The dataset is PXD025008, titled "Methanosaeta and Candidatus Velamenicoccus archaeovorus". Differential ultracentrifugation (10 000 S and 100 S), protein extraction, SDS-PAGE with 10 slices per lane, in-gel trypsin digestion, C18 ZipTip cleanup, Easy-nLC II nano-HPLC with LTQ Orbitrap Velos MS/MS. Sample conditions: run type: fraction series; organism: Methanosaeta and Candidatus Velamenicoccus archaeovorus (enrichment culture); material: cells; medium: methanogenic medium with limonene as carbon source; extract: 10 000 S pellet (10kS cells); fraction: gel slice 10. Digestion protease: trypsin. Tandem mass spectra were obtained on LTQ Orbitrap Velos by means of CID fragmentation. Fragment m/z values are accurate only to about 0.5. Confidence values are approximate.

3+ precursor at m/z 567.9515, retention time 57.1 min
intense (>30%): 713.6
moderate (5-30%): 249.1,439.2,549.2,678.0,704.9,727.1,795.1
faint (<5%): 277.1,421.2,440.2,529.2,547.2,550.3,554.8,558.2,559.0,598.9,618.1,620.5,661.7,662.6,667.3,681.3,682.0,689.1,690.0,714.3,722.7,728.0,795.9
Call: LYADIEEM(+15.99)FADLKK
Estimated confidence: 0.90
Could also be: none found
Chemical formula: C77H120N16O25S
Calculated monoisotopic mass: 1700.8331 Da
Intensity explained: 65%
Backbone bonds with an ion: 4 of 13
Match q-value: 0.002
Neutral mass: 1700.833 Da
Stretches of unproven order: I5-K14
Ion assignments: y12^2+ at 713.6, y13^2+ at 795.1, y11^2+ at 678.0, a2 at 249.1, b2 at 277.1, y10^2+ at 620.5